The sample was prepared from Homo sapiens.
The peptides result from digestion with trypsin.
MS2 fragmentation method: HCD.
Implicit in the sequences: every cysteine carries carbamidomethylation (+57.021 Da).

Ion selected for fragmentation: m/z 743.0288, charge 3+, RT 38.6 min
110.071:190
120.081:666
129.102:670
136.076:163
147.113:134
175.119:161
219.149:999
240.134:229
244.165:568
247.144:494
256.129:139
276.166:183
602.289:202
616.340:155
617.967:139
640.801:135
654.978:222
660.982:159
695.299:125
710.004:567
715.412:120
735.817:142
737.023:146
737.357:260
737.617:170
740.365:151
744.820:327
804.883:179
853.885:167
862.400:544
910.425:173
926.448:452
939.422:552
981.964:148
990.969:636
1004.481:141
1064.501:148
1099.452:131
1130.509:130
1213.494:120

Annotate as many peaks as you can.
| m/z | ion |
|---|---|
| 120.081 | imm(F) |
| 129.102 | y1-18 |
| 147.113 | y1 |
| 219.149 | a2 |
| 244.165 | y2 |
| 247.144 | b2 |
| 616.340 | y5 |
| 617.967 | y15(3+) |
| 640.801 | y10(2+) |
| 660.982 | y16(3+) |
| 710.004 | y17(3+) |
| 715.412 | y6 |
| 737.023 | parent-18(3+) |
| 737.357 | parent-17(3+) |
| 740.365 | y12(2+) |
| 804.883 | y13(2+) |
| 853.885 | y14-17(2+) |
| 862.400 | y14(2+) |
| 926.448 | y15(2+) |
| 981.964 | y16-18(2+) |
| 990.969 | y16(2+) |
| 1004.481 | y8 |
| 1064.501 | y17(2+) |

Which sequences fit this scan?
VFEKDEAKFECEVSREPK
P(correct): 0.99
Other candidates: none in contention